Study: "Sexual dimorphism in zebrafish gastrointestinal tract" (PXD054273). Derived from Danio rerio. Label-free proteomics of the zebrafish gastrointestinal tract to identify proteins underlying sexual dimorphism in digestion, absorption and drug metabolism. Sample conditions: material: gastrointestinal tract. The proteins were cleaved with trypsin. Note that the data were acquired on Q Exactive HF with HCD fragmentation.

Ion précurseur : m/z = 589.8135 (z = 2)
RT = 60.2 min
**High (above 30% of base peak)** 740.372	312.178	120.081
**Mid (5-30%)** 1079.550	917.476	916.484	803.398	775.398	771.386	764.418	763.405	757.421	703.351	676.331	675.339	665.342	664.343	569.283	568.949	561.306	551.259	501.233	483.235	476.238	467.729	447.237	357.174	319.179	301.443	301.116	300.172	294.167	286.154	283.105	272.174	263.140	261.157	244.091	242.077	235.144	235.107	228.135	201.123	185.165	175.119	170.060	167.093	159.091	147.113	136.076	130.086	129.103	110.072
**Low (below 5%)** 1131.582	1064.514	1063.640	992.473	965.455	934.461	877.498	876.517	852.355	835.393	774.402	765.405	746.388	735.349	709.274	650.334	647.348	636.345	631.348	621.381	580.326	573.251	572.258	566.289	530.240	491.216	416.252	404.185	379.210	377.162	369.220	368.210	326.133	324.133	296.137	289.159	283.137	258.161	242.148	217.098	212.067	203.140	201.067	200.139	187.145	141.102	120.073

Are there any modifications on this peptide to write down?
Nope.

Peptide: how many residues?
9 residues in total.

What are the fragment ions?
y1 +K: 147.113
y2 +N: 261.157
y3 +W: 447.237
y5 +DI: 675.339
y6 +Q: 803.398
y7 +I: 916.484
y8 +Y: 1079.550
b2 +VY: 263.140
y1-18: 129.103
y1-17: 130.086
a2: 235.144
imm Y: 136.076
imm W: 159.091

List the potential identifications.
VYIQDIWNK [99%]

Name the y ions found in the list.
y1, y2, y3, y5, y6, y7 and y8.

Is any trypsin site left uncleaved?
There are none.

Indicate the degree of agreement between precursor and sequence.
Since the calculated m/z is 589.8139, the error works out to -0.6 ppm.